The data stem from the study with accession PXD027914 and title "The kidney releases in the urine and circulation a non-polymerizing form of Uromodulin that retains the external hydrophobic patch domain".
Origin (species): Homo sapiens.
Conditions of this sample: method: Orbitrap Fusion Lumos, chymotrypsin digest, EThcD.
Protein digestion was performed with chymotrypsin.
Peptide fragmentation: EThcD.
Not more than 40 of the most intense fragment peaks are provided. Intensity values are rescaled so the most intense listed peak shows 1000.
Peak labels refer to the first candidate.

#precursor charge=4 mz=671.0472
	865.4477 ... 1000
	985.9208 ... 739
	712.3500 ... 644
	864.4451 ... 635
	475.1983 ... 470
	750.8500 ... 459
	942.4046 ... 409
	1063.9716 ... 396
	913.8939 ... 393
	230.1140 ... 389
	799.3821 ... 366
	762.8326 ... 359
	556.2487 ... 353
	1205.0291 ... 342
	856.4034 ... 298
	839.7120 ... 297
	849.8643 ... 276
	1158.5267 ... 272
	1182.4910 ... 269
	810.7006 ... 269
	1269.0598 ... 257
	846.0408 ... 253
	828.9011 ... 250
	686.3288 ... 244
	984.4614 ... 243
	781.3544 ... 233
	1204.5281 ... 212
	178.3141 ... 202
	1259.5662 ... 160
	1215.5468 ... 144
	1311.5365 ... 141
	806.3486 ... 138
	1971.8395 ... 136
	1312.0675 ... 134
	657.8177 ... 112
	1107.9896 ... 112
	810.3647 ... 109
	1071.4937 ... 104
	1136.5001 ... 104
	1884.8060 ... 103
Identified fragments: 230.1140 = a2; 556.2487 = c5; 657.8177 = c12 2+; 686.3288 = c13 2+; 712.3500 = c6; 750.8500 = c14 2+; 762.8326 = z15 2+; 799.3821 = c7; 806.3486 = z16 2+; 810.7006 = c24 3+; 828.9011 = c15 2+; 839.7120 = c25 3+; 846.0408 = z25 3+; 849.8643 = z17 2+; 856.4034 = c8; 913.8939 = z18 2+; 942.4046 = z19 2+; 984.4614 = c9; 985.9208 = z20 2+; 1063.9716 = z21 2+; 1071.4937 = c10; 1158.5267 = c11; 1182.4910 = z12; 1204.5281 = z24 2+; 1205.0291 = z24 2+ iso1; 1215.5468 = c24 2+; 1311.5365 = z13; 1884.8060 = z19+H; 1971.8395 = z20+H
Likeliest peptide: EQHGSRSGQSSRGERHGSSSGSSSSY, firm
PTMs: none; Chemical formula: C102H161N41O45; Monoisotopic mass: 2680.1570 Da; Explained intensity: 72%; Bond coverage: 15 of 25; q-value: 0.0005; Protein match: Hornerin (HRNR, Q86YZ3); Organism: Homo sapiens; Stretches of unproven order: H3-S5, H16-S24